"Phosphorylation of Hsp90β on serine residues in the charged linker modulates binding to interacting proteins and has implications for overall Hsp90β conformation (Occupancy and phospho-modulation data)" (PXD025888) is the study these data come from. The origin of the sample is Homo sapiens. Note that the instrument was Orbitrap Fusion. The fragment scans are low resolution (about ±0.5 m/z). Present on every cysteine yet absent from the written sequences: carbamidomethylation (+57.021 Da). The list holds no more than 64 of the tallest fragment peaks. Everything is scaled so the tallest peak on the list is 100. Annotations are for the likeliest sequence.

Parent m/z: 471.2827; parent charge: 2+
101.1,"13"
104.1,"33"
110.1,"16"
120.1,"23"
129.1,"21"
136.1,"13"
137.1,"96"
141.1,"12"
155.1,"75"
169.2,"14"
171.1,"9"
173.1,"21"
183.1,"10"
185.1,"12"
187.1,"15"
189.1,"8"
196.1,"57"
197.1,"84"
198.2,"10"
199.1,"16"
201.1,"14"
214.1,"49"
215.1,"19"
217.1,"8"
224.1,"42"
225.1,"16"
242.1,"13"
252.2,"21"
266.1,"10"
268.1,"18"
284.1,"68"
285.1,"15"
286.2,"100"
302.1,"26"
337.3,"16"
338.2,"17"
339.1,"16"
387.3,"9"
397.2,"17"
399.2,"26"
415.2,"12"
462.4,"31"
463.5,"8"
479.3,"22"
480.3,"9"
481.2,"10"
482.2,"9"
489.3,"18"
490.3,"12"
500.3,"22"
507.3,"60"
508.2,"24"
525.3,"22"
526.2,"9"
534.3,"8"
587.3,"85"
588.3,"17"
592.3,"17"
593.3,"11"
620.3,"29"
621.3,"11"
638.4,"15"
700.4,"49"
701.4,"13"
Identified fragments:
- y2, 286.2
- y1-H2O, 137.1
- y5, 587.3
- y1, 155.1
- a2, 214.1
- y6, 700.4
- b2-H2O, 224.1
- M immonium, 104.1
- parent-H2O²⁺, 462.4
- y3, 399.2
- b5-H2O, 525.3
- y4, 500.3
- y2-H2O, 268.1
- y5 iso1, 588.3
- b3-NH3, 338.2
- b3-H2O, 337.3
- b6-H2O, 638.4
- y6 iso1, 701.4
- a1, 101.1
- b2, 242.1
- b5-H2O iso1, 526.2
What it could be:
- QLLSTIMK(+8.01) | 99%
Chemical formula: C35[13C]6H76N8[15N]2O12S | Calculated mass: 940.5507 Da | Precursor error: +0.2 ppm | Matched intensity: 48% | Cleavages seen: 6 of 7 | Protein: Nucleolar protein 11 (NOL11, Q9H8H0) | Neutral mass: 940.551 Da